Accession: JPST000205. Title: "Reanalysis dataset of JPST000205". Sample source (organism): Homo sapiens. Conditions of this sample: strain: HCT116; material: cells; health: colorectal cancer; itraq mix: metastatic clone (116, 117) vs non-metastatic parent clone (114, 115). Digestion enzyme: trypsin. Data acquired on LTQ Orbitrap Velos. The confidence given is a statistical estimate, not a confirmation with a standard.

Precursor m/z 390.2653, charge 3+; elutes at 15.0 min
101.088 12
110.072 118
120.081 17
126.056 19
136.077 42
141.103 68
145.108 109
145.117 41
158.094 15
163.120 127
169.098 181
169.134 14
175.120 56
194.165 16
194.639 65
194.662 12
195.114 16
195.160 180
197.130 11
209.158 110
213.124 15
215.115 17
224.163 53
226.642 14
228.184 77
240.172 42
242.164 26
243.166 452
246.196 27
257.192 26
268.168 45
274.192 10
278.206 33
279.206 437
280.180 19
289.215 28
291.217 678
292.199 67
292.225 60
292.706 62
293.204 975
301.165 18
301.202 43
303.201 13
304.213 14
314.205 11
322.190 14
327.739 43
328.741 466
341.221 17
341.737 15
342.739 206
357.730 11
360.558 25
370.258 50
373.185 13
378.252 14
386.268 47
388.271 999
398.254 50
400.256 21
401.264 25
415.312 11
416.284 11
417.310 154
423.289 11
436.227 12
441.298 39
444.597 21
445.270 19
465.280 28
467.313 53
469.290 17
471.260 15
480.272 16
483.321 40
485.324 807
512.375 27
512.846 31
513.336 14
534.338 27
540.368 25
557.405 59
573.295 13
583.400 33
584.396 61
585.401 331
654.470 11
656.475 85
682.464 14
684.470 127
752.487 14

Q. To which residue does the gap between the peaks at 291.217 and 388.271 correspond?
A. The step is 97.054; proline (P) has residue mass 97.053 and matches it.

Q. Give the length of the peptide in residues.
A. Length: 7 residues.

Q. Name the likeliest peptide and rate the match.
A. (itraq4)-K(itraq4)PAVPPK(itraq4) (confidence 95%)

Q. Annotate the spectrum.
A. 291.217 -> y1, 388.271 -> y2, 194.639 -> y2(2+), 485.324 -> y3, 243.166 -> y3(2+), 584.396 -> y4, 752.487 -> y6, 417.310 -> b1, 209.158 -> b1(2+), 585.401 -> b3, 293.204 -> b3(2+), 684.470 -> b4, 342.739 -> b4(2+), 274.192 -> y1-NH3, 370.258 -> y2-H2O, 467.313 -> y3-H2O, 557.405 -> a3, 656.475 -> a4, 141.103 -> internal-PA-CO, 169.098 -> internal-PA, 169.134 -> internal-VP-CO, 195.114 -> internal-PP, 197.130 -> internal-VP, 268.168 -> internal-PAV, 145.108 -> cleaved tag, 292.225 -> y1 M+1

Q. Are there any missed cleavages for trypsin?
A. No site was missed.